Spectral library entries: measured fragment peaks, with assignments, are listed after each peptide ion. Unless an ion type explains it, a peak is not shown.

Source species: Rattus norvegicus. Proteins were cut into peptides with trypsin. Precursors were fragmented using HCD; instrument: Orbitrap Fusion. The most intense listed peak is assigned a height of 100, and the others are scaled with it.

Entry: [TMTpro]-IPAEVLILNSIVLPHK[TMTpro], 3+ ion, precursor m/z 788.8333
199.180 5 int LI-28
201.123 5 int SI
202.082 7 int NS
227.175 5 int LI
235.119 10 int PH
294.693 32 y_2^2+
297.156 8 int LNS-18
298.140 14 int PAE
305.214 26 cleaved tag
315.166 13 int LNS
343.219 22 y_3^2+
390.303 25 a_1
397.208 9 int PAEV
414.235 5 int NSIV
418.298 79 b_1
451.320 78 y_1
510.292 10 int PAEVL
586.388 7 b_3
588.378 33 y_2
623.375 6 int PAEVLI
685.431 100 y_3
715.431 51 b_4
798.515 13 y_4
814.499 48 b_5
897.582 7 y_5
927.582 40 b_6
1040.666 9 b_7
1041.669 12 b_7 isotope
1153.752 5 b_8
Probability: 0.99